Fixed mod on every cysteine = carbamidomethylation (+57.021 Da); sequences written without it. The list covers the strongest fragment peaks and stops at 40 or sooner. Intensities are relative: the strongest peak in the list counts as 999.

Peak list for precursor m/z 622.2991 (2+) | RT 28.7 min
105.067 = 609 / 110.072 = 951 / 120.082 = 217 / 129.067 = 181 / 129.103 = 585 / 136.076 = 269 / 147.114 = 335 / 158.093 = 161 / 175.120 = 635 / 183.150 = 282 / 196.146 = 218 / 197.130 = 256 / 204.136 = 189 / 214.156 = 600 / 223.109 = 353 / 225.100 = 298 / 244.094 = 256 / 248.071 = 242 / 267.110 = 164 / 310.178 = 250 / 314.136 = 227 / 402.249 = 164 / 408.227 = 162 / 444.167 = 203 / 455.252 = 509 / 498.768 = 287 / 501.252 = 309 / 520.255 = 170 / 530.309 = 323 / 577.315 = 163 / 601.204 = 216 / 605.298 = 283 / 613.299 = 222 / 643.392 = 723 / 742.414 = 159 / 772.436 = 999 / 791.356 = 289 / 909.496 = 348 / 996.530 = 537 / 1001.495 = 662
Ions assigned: 772.44 [y6] | 110.07 [immonium H] | 643.39 [y5] | 175.12 [y1] | 996.53 [y8] | 455.25 [y7(2+)] | 909.50 [y7] | 530.31 [y4] | 225.10 [SH internal] | 498.77 [y8(2+)] | 248.07 [b2] | 613.30 [prec-H2O(2+)] | 601.20 [b5] | 267.11 [HE internal] | 402.25 [y3] | 158.09 [y1-NH3]
Best match: SCSHELQNLR
Match probability: 0.99
Next best: -
Formula: C49H82N18O18S
Calculated mass: 1242.5775 Da
Error: +4.9 ppm
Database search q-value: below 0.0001
From protein: IMS import disulfide relay-system CHCH-CHCH-like Cx9C domain-containing protein (CAALFM_C500850CA, Q5A1L3)
Residues: 87-96
Species: Candida albicans
Residues whose order the peaks leave open: S1-C2, N8-L9

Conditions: Species: Candida albicans. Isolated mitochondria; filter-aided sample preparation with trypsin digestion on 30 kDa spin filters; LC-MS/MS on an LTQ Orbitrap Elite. Recorded for this sample: material: isolated mitochondria; extract: FASP trypsin digest. For digestion, trypsin was used. Precursors were fragmented using HCD; instrument: LTQ Orbitrap Elite.